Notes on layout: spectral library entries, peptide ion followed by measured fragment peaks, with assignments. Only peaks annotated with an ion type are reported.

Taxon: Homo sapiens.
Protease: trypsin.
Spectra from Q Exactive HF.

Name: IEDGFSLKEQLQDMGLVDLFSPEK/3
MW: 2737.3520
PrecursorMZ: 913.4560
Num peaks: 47
215.139 57 a(2)
227.102 6 internal PE
243.133 46 b(2)
244.092 9 internal QD
258.144 6 y(2)-H2O
320.123 8 internal DGF
357.175 7 internal LQD
358.161 11 b(3)
373.207 68 y(3)
415.184 4 b(4)
442.228 4 y(4)-H2O
449.167 7 internal EDGF
460.239 58 y(4)
499.290 7 internal LKEQ
534.255 9 a(5)
562.251 4 b(5)
607.308 26 y(5)
631.275 8 b(6)-H2O
649.283 8 b(6)
720.391 31 y(6)
744.354 9 b(7)-H2O
752.373 11 b(13)^2+
762.366 8 b(7)
835.417 77 y(7)
934.485 76 y(8)
989.003 6 y(17)^2+
1001.497 9 b(9)-H2O
1019.503 11 b(9)
1047.568 25 y(9)
1104.590 100 y(10)
1129.546 8 b(10)-H2O
1130.539 8 b(10)-NH3
1147.560 34 b(10)
1191.098 6 y(21)^2+
1235.629 38 y(11)
1240.108 7 y(22)-NH3^2+
1248.623 20 y(22)^2+
1260.639 16 b(11)
1313.144 7 y(23)^2+
1350.657 57 y(12)
1388.689 4 b(12)
1461.677 12 y(13)-NH3
1478.720 19 y(13)
1503.729 11 b(13)
1591.788 10 y(14)
1719.843 7 y(15)
1848.884 7 y(16)
Assignment confidence: 0.99

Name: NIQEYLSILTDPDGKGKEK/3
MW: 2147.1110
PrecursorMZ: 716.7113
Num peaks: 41
173.128 4 internal LS-CO
183.112 15 internal LS-H2O
200.139 100 a(2)
201.123 6 internal LS
228.134 23 b(2)
230.113 3 internal QE-CO
240.097 3 internal QE-H2O
242.149 3 internal IQ
258.108 10 internal QE
258.144 3 y(2)-H2O
293.113 4 internal EY
314.207 4 internal LSI
356.193 9 b(3)
398.204 3 internal PDGK
403.161 3 internal QEY-H2O
421.171 11 internal QEY
429.737 11 y(8)^2+
461.272 9 y(4)
485.234 5 b(4)
534.254 5 internal IQEY
537.774 3 y(10)^2+
594.317 5 y(11)^2+
646.387 16 y(6)
650.859 3 y(12)^2+
694.373 15 y(13)^2+
750.917 9 y(14)^2+
832.446 13 y(15)^2+
840.454 7 y(8)-H2O
858.466 69 y(8)
887.961 5 y(16)-H2O^2+
896.966 14 y(16)^2+
943.489 7 b(8)-H2O
951.997 8 y(17)-H2O^2+
952.488 29 y(17)-NH3^2+
961.000 19 y(17)^2+
973.494 13 y(9)
1056.529 3 y(10)-H2O
1074.540 28 y(10)
1187.621 27 y(11)
1300.707 7 y(12)
1500.811 4 y(14)
Assignment confidence: 0.99

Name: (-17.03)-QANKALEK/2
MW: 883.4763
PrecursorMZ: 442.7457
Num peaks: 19
84.045 3 a(1)
84.081 100 immonium K-NH3
86.097 18 immonium L/I
102.055 5 immonium E
129.102 71 y(1)-H2O
130.086 30 y(1)-NH3
147.113 47 y(1)
183.076 5 b(2)
258.145 13 y(2)-H2O
276.155 12 y(2)
297.117 4 b(3)
389.239 9 y(3)
408.186 11 b(4)-NH3
425.215 5 b(4)
434.232 10 precursor-NH3^2+
460.274 20 y(4)
478.239 11 b(5)-H2O
496.254 17 b(5)
609.334 5 b(6)
Assignment confidence: 0.99